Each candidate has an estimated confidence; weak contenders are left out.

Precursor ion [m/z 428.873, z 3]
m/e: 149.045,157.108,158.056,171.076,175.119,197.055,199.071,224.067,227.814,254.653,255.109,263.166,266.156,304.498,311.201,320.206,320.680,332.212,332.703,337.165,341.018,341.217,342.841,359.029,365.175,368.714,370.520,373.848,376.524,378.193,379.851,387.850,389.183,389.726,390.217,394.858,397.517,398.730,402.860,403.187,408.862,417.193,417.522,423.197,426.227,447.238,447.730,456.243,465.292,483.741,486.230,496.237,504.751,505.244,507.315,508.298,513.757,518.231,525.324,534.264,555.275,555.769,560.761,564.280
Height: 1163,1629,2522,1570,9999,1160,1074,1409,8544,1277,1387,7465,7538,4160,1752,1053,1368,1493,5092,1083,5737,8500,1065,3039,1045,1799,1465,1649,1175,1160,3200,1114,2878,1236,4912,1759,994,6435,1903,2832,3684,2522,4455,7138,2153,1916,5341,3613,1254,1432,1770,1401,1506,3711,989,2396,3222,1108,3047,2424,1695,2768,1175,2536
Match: [+43.0058]-NTDDDRPPRR
Est. probability: 0.99
Elemental formula: C49H81N21O20
Theoretical neutral mass: 1283.5967 Da
Matched intensity: 53%
Protein's organism: Homo sapiens
Measured neutral mass: 1283.597 Da
Marked peaks: 175.119 = y1; 341.217 = y5^2; 263.166 = y4^2; 423.197 = prec-NH3^3; 398.730 = y6^2; 447.730 = y7-NH3^2; 332.703 = y5-NH3^2; 390.217 = y6-NH3^2; 304.498 = y7^3; 505.244 = y8-NH3^2; 456.243 = y7^2; 513.757 = y8^2; 525.324 = y4; 555.769 = y9-NH3^2; 564.280 = y9^2; 158.056 = b1; 508.298 = y4-NH3; 447.238 = y7-H2O^2; 555.275 = y9-H2O^2; 157.108 = y1-H2O; 504.751 = y8-H2O^2; 254.653 = y4-NH3^2; 389.726 = y6-H2O^2; 376.524 = y9^3; 342.841 = y8^3; 507.315 = y4-H2O

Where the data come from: Organism of origin: Homo sapiens. Protease used: trypsin. Fragmentation mode: HCD.